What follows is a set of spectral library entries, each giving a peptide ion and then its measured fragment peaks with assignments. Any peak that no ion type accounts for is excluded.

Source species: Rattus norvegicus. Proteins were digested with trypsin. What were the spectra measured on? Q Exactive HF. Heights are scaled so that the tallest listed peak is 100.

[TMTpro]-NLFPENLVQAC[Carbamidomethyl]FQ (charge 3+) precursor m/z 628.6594
120.081	100	Imm-F
147.077	35	y1
199.108	4	internal PE-CO
200.103	3	internal QA
227.103	11	internal PE
228.134	7	internal NL
232.075	3	internal AC[Carbamidomethyl]
277.118	4	y2-NH3
280.112	7	internal C[Carbamidomethyl]F-CO
294.145	19	y2
305.215	3	tag ion
308.107	3	internal C[Carbamidomethyl]F
341.146	29	internal PEN
360.134	5	internal QAC[Carbamidomethyl]
419.258	31	b1
454.176	3	y3
454.230	11	internal PENL
504.347	13	a2
532.342	64	b2
553.298	5	internal PENLV
651.415	14	a3
679.410	100	b3
681.356	3	internal PENLVQ
905.505	11	b5
1019.549	26	b6
1132.633	27	b7
1231.702	6	b8
How sure: confident, 99%